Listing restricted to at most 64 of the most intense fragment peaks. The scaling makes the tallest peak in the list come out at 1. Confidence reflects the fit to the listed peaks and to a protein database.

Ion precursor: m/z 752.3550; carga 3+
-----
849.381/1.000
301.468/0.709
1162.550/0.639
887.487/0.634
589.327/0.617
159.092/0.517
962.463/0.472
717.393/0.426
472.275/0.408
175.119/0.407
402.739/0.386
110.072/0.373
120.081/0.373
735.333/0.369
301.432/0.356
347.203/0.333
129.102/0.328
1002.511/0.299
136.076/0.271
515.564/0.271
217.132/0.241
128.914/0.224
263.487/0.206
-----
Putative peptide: RQAYESNLMC(cam)DGLQLEATR [very strong]
Formula: C92H151N29O33S2
Mass error: -1.7 ppm
Share of listed intensity explained: 55%
Bonds covered: 10 of 18
Precursor neutral mass: 2254.043 Da
Fragment assignments:
-----
849.381/1.000 (b7)
301.468/0.709 (?)
1162.550/0.639 (y10)
887.487/0.634 (y8)
589.327/0.617 (y5)
159.092/0.517 (?)
962.463/0.472 (b8)
717.393/0.426 (y6)
472.275/0.408 (?)
175.119/0.407 (y1)
402.739/0.386 (?)
110.072/0.373 (?)
120.081/0.373 (?)
735.333/0.369 (b6)
301.432/0.356 (?)
347.203/0.333 (y3)
129.102/0.328 (?)
1002.511/0.299 (y9)
136.076/0.271 (Imm-Y)
515.564/0.271 (?)
217.132/0.241 (?)
128.914/0.224 (?)
263.487/0.206 (?)
-----

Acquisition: The biological source of the sample is Sus scrofa domesticus. The peptides result from digestion with trypsin. MS instrument: Q Exactive HF | fragmentation: HCD.